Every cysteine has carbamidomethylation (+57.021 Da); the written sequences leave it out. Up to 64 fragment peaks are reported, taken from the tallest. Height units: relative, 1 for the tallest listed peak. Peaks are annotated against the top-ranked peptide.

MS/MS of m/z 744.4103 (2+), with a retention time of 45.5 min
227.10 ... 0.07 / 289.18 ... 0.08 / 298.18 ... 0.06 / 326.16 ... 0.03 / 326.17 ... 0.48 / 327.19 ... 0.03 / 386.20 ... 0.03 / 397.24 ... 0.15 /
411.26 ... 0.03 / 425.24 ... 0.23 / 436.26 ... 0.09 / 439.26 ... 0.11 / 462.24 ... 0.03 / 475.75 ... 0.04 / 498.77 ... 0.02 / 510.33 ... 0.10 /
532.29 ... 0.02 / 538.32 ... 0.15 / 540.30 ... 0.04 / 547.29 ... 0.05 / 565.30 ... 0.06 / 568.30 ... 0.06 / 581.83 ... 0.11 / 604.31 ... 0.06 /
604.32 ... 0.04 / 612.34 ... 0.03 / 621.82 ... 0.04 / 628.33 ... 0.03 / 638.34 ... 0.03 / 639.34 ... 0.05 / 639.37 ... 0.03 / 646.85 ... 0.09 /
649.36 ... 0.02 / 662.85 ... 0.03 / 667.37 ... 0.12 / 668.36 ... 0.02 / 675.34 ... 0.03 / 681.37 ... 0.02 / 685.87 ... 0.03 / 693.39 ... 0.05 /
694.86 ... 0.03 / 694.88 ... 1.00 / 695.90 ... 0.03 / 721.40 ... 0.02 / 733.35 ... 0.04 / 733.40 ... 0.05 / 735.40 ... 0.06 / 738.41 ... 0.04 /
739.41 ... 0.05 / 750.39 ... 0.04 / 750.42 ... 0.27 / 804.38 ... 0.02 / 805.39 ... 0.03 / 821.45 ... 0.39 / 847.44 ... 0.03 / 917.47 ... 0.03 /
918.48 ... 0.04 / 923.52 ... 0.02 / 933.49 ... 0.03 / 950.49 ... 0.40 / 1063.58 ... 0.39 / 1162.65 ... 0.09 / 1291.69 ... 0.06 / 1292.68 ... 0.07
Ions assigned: no ion series assigned
Matches: not identified
Measured neutral mass: 1486.806 Da

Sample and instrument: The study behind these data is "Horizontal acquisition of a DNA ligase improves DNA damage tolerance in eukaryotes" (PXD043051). The sample analysed here came from Adineta vaga. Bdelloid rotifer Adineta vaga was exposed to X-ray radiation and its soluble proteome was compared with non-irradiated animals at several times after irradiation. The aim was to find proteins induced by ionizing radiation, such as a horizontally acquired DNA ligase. Sample conditions: material: whole animal soluble protein extract. The protease used was trypsin. The spectra were recorded on timsTOF Pro.